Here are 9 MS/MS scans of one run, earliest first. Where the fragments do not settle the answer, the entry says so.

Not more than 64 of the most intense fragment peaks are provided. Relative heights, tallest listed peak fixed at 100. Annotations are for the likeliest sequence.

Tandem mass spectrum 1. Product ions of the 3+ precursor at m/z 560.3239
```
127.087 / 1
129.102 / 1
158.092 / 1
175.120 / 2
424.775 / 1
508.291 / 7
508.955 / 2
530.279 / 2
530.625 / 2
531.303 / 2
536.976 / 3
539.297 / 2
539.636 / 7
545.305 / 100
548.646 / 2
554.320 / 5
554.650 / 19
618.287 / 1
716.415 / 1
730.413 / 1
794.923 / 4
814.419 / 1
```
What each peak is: 158.092 (y(1)-NH3) | 175.120 (y(1)) | 508.291 (y(4)) | 545.305 (y(11)-H2O(2+)) | 554.320 (y(11)(2+)) | 554.650 (parent-NH3(3+)) | 716.415 (b(7))
Match: KSRLSSGLVTAALYGR (confidence 50%)

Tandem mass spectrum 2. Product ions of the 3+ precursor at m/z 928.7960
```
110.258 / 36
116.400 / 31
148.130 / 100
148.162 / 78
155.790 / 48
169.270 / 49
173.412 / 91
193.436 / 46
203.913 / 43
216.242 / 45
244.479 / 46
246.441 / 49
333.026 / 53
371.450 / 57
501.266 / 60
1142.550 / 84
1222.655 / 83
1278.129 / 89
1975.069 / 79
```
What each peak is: none made
Match: unknown

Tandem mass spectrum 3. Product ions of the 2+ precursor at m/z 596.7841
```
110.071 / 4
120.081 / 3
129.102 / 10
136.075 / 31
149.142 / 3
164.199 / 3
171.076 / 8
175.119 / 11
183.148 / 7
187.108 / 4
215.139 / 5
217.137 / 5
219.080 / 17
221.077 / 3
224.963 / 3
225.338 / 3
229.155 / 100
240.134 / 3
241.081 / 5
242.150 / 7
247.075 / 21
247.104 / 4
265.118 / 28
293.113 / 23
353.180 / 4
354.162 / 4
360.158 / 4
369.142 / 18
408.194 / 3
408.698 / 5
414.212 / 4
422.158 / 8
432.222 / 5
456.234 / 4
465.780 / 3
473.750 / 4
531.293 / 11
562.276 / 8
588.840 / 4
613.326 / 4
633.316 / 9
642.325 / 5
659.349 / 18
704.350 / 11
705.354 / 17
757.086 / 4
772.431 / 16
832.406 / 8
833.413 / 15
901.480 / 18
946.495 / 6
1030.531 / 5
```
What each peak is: 110.071 (immonium H) | 136.075 (immonium Y) | 175.119 (y(1)) | 219.080 (a(2)) | 247.075 (b(2)) | 360.158 (b(3)) | 408.194 (y(7)-NH3(2+)) | 408.698 (y(7)-NH3(2+) M+1) | 562.276 (y(4)) | 633.316 (y(5)) | 704.350 (y(6)) | 705.354 (y(6) M+1) | 832.406 (y(7)) | 833.413 (y(7) M+1)
Match: DMLQAASHYR with an M+1 precursor (confidence 90%)
Matched intensity: 31%
Backbone bonds with an ion: 6 of 9

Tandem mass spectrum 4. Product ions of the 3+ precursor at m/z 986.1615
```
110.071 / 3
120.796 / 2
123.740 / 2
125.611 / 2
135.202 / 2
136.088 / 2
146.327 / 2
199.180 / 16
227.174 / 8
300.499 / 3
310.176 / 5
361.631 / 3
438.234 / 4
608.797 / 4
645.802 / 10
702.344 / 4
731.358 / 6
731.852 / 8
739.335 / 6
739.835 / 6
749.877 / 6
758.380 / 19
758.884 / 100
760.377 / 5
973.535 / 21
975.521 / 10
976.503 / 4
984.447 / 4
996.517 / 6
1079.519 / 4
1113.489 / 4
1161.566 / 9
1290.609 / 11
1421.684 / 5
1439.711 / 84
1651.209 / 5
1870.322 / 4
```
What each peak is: none made
Match: unknown

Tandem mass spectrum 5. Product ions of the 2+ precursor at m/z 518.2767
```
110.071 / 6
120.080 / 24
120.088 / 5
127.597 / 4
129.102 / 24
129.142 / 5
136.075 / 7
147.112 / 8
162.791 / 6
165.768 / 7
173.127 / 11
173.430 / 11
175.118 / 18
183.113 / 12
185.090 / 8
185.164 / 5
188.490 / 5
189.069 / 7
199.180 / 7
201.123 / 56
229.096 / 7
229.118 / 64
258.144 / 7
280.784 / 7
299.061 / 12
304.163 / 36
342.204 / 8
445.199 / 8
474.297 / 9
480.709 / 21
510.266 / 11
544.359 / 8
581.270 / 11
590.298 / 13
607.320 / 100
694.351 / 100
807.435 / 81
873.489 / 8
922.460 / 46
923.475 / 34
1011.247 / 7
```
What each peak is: 120.080 (immonium F) | 175.118 (y(1)) | 185.090 (internal-SP) | 201.123 (a(2)) | 229.118 (b(2)) | 304.163 (y(5)(2+)) | 342.204 (b(3)) | 510.266 (y(4)) | 590.298 (y(5)-NH3) | 607.320 (y(5)) | 694.351 (y(6)) | 807.435 (y(7)) | 922.460 (y(8))
Match: IDISPSTFR (confidence 99%)
Precursor mass error: -0.8 ppm
Matched intensity: 68%
Backbone bonds with an ion: 6 of 8
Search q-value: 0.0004

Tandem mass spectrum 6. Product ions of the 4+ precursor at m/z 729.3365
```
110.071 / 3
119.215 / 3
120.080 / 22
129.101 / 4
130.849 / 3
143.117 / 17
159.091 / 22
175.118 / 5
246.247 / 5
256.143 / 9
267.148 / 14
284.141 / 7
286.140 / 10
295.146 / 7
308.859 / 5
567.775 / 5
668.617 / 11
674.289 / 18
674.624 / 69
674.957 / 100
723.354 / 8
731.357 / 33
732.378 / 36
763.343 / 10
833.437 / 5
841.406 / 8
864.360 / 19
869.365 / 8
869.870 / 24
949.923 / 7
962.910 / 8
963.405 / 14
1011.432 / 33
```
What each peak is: none made
Match: unidentified

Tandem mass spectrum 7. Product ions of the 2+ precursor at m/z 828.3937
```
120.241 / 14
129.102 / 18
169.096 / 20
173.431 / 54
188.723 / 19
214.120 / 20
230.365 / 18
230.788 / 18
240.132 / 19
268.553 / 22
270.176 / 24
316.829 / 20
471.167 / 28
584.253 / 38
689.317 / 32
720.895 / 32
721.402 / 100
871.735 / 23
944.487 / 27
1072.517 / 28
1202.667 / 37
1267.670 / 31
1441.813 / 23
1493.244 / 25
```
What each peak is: 471.167 (b(4)) | 584.253 (b(5)) | 689.317 (y(6)) | 944.487 (y(9)) | 1072.517 (y(10))
Match: [-17.0265]-QC[+71.0371]ANLQAAIADAEQR (confidence 90%)

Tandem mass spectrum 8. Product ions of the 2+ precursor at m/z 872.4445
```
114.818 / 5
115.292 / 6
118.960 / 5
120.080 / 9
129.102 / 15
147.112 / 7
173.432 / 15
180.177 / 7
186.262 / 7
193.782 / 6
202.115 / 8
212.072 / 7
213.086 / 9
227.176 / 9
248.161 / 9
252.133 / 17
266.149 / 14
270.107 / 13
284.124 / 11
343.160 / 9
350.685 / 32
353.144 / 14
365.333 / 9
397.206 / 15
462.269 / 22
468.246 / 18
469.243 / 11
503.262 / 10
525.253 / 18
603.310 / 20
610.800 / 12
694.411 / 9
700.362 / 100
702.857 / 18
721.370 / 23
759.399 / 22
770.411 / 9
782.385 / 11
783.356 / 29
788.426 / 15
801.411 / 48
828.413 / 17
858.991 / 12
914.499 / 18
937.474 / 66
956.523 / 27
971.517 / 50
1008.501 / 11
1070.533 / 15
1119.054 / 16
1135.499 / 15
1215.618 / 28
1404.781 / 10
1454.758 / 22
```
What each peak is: none made
Match: unassigned

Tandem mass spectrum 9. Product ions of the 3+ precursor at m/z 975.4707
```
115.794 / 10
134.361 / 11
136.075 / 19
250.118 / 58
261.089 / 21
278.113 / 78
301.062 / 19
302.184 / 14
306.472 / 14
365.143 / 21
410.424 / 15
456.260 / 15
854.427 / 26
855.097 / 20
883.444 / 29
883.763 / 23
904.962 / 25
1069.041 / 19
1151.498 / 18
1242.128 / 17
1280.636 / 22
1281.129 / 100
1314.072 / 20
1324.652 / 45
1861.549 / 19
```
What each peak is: none made
Match: none found

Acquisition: The sample comes from Homo sapiens. Recorded for this sample: strain: HaCaT; material: keratinocyte cell lysate; medium: DMEM with 10% fetal bovine serum. Protease used: trypsin. MS instrument: Orbitrap Fusion | fragmentation: HCD.